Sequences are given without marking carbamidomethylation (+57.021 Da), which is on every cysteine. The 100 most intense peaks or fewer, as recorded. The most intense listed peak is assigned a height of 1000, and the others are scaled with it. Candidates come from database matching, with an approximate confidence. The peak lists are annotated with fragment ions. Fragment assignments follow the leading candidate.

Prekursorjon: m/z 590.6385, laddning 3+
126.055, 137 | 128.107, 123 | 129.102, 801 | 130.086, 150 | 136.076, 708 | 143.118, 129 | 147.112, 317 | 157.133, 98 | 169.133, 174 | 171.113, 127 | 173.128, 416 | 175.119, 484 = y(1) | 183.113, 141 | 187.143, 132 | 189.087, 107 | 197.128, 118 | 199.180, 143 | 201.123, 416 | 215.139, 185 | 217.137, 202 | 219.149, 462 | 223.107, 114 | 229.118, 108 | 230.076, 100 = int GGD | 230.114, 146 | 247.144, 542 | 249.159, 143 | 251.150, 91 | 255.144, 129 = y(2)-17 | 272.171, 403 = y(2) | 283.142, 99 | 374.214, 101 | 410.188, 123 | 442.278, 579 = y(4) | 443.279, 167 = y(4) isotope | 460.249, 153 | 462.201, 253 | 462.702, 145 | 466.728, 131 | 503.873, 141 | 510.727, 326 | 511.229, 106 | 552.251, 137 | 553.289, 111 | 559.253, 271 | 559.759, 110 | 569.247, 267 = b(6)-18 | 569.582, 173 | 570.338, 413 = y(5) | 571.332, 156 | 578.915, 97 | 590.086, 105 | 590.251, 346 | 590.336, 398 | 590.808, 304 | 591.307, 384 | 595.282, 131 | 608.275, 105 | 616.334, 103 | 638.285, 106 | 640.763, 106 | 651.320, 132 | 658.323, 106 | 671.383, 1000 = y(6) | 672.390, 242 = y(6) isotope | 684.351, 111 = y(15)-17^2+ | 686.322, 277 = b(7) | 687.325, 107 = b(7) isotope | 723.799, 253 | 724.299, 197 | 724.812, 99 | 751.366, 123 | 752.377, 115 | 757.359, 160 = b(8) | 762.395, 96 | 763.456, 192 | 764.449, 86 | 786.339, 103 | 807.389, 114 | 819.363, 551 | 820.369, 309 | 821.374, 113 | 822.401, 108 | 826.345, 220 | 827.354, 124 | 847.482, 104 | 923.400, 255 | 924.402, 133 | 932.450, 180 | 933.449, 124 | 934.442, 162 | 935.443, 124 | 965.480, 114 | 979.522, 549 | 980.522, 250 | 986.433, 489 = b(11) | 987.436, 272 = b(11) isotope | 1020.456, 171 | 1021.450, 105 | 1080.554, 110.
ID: TFHSGGVAGGDITQGLPR (prob. 0.99)
PTMs: none | Elemental formula: C76H120N24O25 | Calculated mass: 1768.8856 Da | Precursor mass error: +4.5 ppm | Matched intensity: 24% | Measured neutral mass: 1768.894 Da

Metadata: The protease here was trypsin.